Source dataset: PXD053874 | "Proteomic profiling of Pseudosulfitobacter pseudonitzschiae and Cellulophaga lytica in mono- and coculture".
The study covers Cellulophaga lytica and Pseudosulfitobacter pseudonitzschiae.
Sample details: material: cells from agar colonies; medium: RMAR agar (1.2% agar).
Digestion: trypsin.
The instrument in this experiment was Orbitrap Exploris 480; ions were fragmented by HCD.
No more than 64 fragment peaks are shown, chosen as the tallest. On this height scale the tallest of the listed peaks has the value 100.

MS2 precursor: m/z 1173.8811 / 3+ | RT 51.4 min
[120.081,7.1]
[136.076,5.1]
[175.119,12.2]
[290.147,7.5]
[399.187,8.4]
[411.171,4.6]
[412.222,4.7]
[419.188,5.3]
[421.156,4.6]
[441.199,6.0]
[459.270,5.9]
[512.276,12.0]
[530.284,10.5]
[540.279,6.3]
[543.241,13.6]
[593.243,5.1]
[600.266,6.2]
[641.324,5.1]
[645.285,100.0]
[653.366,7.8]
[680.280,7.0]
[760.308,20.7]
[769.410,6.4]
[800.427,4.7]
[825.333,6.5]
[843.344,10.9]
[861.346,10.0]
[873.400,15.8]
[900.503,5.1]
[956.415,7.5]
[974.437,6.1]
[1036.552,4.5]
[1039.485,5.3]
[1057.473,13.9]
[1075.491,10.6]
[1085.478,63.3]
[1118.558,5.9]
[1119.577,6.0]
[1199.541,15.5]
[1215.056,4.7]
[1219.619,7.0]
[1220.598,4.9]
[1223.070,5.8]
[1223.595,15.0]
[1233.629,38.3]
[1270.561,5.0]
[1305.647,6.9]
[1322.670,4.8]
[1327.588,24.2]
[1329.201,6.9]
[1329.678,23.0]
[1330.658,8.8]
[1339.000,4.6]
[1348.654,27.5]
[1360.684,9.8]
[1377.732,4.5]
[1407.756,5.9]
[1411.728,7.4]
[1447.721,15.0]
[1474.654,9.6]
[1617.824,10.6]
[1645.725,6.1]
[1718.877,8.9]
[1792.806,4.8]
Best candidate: MGSYATSYITPSLNQLFGNFGANPDLDPEEDR (highly likely)
Mods: none
Theoretical neutral mass: 3518.5936 Da
Error: +7.9 ppm
Protein match: TonB-dependent receptor plug (Celly_0153, F0RGG3)
Order not fixed by the main ion series: M1-Y8, P11-L16, G18-N19, P24-D25, P28-E29
Labelled peaks:
120.081 immonium F
136.076 immonium Y
175.119 y1
290.147 y2
412.222 int(PSLN)
419.188 y3
421.156 b4-H2O
441.199 int(PDLD)
540.279 int(PSLNQ)
543.241 y9 2+
593.243 b6-H2O
600.266 y10 2+
645.285 y5
653.366 int(PSLNQL)
680.280 b7-H2O
760.308 y6
843.344 b8-H2O
861.346 b8
873.400 y7
956.415 b9-H2O
974.437 b9
1057.473 b10-H2O
1075.491 b10
1085.478 y9
1199.541 y10
1223.070 y22 2+
1270.561 y11
1327.588 y12
1474.654 y13
1645.725 y15
1792.806 y16